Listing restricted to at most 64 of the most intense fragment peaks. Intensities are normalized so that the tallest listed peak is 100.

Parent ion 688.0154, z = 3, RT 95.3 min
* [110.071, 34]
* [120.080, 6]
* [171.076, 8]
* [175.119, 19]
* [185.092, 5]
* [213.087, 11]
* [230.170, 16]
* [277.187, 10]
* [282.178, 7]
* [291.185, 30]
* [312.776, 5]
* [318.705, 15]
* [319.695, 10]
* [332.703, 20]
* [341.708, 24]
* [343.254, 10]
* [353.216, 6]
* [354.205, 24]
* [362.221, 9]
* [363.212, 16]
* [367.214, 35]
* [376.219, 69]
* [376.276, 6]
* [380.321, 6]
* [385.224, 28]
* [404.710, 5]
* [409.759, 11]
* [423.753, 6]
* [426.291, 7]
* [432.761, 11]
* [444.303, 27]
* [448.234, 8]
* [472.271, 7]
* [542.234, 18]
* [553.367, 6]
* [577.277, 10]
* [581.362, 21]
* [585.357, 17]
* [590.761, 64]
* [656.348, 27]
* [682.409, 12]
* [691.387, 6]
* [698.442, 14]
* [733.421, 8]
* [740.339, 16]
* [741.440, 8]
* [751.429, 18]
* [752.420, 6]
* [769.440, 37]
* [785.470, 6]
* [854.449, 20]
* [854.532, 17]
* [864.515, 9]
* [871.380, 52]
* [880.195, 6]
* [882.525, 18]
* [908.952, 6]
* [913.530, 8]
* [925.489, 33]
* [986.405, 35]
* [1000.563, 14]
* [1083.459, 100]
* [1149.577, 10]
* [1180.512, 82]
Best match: [+229.1629]-LTHTSLPPDMYEC[+57.0215]LR
Probability correct: 99%
PTMs: a TMT 6/10/11-plex tag on the N-terminus and carbamidomethylation on C13; Formula: C87[13C]4H145N22[15N]O27S2; Precursor mass error: +0.8 ppm; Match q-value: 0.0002; From protein: Lumican (LUM, A0ABI7X631); Residues whose order the peaks leave open: C13-L14
Fragment matches: 110.071 [imm. H], 175.119 [y_1], 185.092 [PD-CO internal], 213.087 [PD internal], 230.170 [intact tag], 282.178 [b_3-H2O++], 291.185 [b_3++], 332.703 [b_4-H2O++], 341.708 [b_4++], 343.254 [b_1], 376.219 [b_5-H2O++], 385.224 [b_5++], 426.291 [b_2-H2O], 432.761 [b_6-H2O++], 444.303 [b_2], 448.234 [y_3], 542.234 [y_8++], 553.367 [a_3], 577.277 [y_4], 581.362 [b_3], 590.761 [y_9++], 682.409 [b_4], 740.339 [y_5], 751.429 [b_5-H2O], 769.440 [b_5], 854.532 [a_6], 864.515 [b_6-H2O], 871.380 [y_6], 882.525 [b_6], 986.405 [y_7], 1083.459 [y_8], 1180.512 [y_9]

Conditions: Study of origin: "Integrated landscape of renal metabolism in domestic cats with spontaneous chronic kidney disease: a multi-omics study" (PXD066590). Source species: Felis catus. Experimental condition: material: kidney medulla. Digestion of the proteins employed trypsin. The measurements were made on Orbitrap Fusion Lumos.